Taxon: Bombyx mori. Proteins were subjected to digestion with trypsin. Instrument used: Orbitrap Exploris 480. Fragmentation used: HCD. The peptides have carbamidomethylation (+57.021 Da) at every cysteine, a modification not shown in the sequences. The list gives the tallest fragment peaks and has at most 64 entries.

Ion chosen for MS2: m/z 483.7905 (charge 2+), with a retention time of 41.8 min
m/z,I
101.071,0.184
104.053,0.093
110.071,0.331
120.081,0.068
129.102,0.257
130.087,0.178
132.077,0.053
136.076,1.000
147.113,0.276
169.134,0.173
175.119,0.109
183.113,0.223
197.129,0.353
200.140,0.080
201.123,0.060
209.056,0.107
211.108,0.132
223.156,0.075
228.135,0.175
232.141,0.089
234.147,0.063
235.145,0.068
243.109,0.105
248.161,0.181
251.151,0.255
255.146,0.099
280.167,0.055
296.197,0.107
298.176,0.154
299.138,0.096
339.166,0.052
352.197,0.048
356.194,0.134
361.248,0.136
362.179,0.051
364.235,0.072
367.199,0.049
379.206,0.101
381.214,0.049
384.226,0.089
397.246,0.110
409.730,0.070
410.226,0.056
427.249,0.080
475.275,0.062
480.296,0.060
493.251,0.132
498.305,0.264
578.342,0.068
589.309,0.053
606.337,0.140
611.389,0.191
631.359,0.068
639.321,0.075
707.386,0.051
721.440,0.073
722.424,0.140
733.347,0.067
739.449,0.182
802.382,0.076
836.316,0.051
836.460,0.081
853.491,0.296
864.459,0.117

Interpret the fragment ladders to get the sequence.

The 2+ precursor at m/z 483.7905 corresponds to a neutral mass of 965.566 Da.

y ions read from the C-terminal end; the starting point is water plus a proton (19.018):
y1 147.113: +128.095 = K
y2 248.161: +101.048 = T
y3 361.248: +113.087 = L/I
y4 498.305: +137.057 = H
y5 611.389: +113.084 = L/I
y6 739.449: +128.060 = Q
y7 853.491: +114.042 = N
From the last y ion up to MH+: 113.08 = L/I

From the N-terminus, the b series, with one proton (1.007) as its origin:
b2 228.135: +227.128 = possibly A + R, or L/I + N, or Q + V (order not shown)
b3 356.194: +128.059 = Q
b5 606.337: +250.143 = possibly H + L/I (order not shown)
Remaining mass between the last b ion and MH+ - H2O: 342.23 = a gap, left open

The peptide in the match is LNQLHLTK, at 965.566 Da by calculation. The ladders do not distinguish L from I.

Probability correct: 99%
Peaks accounted for:
y1 +K: 147.113
y2 +T: 248.161
y3 +L: 361.248
y4 +H: 498.305
y5 +L: 611.389
y6 +Q: 739.449
y7 +N: 853.491
y7 2+: 427.249
b2 +LN: 228.135
b3 +Q: 356.194
b5 +LH: 606.337
y1-H2O: 129.102
y1-NH3: 130.087
y4-H2O: 480.296
y6-H2O: 721.440
y6-NH3: 722.424
y7-NH3: 836.460
b2-NH3: 211.108
b3-NH3: 339.166
b5-NH3: 589.309
a2: 200.140
a5: 578.342
precursor-NH3 2+: 475.275
internal-HLT: 352.197
internal-LHL: 364.235
internal-QLH: 379.206
internal-NQLH: 493.251
Imm-Q: 101.071
Imm-H: 110.071